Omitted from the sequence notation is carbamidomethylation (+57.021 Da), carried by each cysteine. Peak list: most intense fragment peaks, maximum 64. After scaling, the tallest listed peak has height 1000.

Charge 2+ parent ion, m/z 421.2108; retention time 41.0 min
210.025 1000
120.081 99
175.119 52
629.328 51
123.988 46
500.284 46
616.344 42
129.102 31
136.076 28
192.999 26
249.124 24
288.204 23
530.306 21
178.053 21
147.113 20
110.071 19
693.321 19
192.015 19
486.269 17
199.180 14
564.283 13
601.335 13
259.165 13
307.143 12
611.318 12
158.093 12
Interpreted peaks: 158.09 [y1-NH3], 175.12 [y1], 530.31 [y5], 601.34 [y6]
Putative peptide: (pyro)-QEAGNIAR
Confidence in the match: fairly confident, 90%
Modified residues: cyclisation to pyroglutamate on the N-terminus | Explained intensity: 6% | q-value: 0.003 | From protein: Succinate--CoA ligase [ADP-forming] subunit beta, mitochondrial (g.22201, A0A1B6FSU6) | Location: 67-74

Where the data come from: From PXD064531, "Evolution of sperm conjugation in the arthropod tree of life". Spermatostyles microdissected from seminal vesicles, sperm removed, solubilised in Laemmli buffer, separated by SDS-PAGE into 4 slices, in-gel trypsin digestion; nanoLC C18 90 min gradient on Orbitrap Fusion Lumos, data-dependent top-20 CID MS/MS. Conditions of this sample: organism: Cuerna striata; material: spermatostyles (pooled from several males); extract: SDS-PAGE gel slice, in-gel tryptic digest; fraction: gel slice 2. The peptides result from digestion with trypsin. The instrument was Orbitrap Fusion Lumos.